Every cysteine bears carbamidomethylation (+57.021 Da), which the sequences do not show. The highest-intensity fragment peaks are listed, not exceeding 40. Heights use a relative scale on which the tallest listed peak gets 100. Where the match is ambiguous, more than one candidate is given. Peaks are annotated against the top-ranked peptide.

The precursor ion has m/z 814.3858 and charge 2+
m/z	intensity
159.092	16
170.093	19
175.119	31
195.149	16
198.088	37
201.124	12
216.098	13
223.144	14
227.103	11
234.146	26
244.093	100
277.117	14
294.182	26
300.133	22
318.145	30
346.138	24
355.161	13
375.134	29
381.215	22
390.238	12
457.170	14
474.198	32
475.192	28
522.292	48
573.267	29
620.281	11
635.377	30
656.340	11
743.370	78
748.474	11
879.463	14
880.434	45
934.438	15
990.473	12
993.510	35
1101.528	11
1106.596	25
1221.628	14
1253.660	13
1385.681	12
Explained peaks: y4 390.24, y9 879.46, y10 +N 993.51, y11 +L 1106.60, y12 +F 1253.66, b2 +DQ 244.09, b3 +M 375.13, a2 216.10
Matches: {"DQMFLNSSALMAATK": "medium, 80%"}
Neutral mass: 1626.757 Da

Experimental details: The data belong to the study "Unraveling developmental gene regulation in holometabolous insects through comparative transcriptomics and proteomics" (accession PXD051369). Source organism: Bombyx mori. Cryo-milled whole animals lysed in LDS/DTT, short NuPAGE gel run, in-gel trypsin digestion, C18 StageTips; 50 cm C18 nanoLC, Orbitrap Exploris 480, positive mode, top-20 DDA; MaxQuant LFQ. Recorded for this sample: material: whole animal; time: egg, freshly laid (white); stage: egg. The sample was digested using trypsin. Acquired on Orbitrap Exploris 480 with HCD.